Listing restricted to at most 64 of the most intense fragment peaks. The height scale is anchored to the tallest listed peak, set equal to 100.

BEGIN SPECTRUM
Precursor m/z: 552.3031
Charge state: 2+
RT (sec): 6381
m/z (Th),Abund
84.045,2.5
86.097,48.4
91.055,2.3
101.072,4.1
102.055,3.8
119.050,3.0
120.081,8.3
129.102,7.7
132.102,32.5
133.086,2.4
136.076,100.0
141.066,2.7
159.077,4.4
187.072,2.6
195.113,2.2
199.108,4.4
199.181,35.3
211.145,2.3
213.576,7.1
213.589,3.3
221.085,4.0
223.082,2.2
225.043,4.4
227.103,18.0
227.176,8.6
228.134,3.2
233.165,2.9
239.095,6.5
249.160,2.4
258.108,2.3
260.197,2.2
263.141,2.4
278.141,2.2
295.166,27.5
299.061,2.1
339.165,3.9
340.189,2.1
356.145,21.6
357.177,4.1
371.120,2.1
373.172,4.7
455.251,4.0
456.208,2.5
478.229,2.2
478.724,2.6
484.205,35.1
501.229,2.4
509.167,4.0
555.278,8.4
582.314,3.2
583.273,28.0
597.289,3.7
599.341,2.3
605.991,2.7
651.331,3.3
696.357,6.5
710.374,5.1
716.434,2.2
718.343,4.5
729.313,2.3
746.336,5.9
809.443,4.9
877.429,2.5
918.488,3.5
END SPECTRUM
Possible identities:
#1 LLPEEQVYL [firm]
Mods: none
Calculated monoisotopic mass: 1102.5910 Da
Explained intensity: 75%
Bonds covered: 6 of 8
Protein's organism: Homo sapiens
Observed mass: 1102.592 Da
Order taken from the database: P3-E4
Interpreted peaks: 136.076 (imm Y); 86.097 (imm L/I); 199.181 (a2+); 484.205 (internal-PEEQ); 132.102 (y1+); 583.273 (internal-PEEQV); 295.166 (y2+); 356.145 (internal-PEE); 227.103 (internal-PE); 227.176 (b2+); 746.336 (internal-PEEQVY); 710.374 (b6+); 809.443 (b7+); 199.108 (internal-PE-CO); 357.177 (internal-EQV); 101.072 (imm Q); 339.165 (internal-EQV-H2O); 102.055 (imm E); 651.331 (y5+); 582.314 (b5+); 228.134 (internal-QV); 877.429 (y7+); 84.045 (imm E-H2O); 263.141 (internal-VY); 258.108 (internal-EQ); 211.145 (internal-LP); 340.189 (internal-LPE)

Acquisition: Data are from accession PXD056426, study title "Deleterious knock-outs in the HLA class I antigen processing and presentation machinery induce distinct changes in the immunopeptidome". Species of origin: Homo sapiens. Sample conditions: strain: HAP1; material: cultured cells; extract: HLA class I immunopeptides (W6/32 immunoprecipitation). The experiment did not involve protease digestion of the sample. Spectra were acquired by HCD fragmentation; the instrument was Q Exactive HF.